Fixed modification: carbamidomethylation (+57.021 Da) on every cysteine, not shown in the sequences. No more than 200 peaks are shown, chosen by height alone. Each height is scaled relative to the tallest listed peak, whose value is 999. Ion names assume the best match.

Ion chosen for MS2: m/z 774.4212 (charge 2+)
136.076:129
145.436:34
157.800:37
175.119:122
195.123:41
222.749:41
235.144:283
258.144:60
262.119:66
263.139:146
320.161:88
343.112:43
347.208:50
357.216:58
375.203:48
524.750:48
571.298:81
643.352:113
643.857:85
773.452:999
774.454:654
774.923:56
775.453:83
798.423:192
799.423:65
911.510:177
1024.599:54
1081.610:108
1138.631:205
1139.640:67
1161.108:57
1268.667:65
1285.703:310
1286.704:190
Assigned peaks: y12 = 1285.703 | a2 = 235.144 | y11 = 1138.631 | y7 = 798.423 | y12 isotope = 1286.704 | y8 = 911.510 | b2 = 263.139 | Imm-Y = 136.076 | y1 = 175.119 | y12++ = 643.352 | y10 = 1081.610 | y12++ isotope = 643.857 | y5 = 571.298 | y11 isotope = 1139.640 | int. FGG = 262.119 | y7 isotope = 799.423 | y12-NH3 = 1268.667 | y9 = 1024.599 | int. FGGL = 375.203
Candidates:
  YVFGGLINLGD(-h2o)NKR | 0.85
  something else | 0.15
Modifications: dehydration on D11; Theoretical neutral mass: 1546.8256 Da; Explained intensity: 52%; Cleavages seen: 8 of 13

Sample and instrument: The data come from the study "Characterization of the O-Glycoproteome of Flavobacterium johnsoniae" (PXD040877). The sample is from Flavobacterium johnsoniae UW101. Conditions of this sample: strain: UW101; extract: SDS-PAGE gel bands, trypsin digest. The proteins were cleaved with trypsin. MS/MS acquired on Orbitrap Fusion Lumos.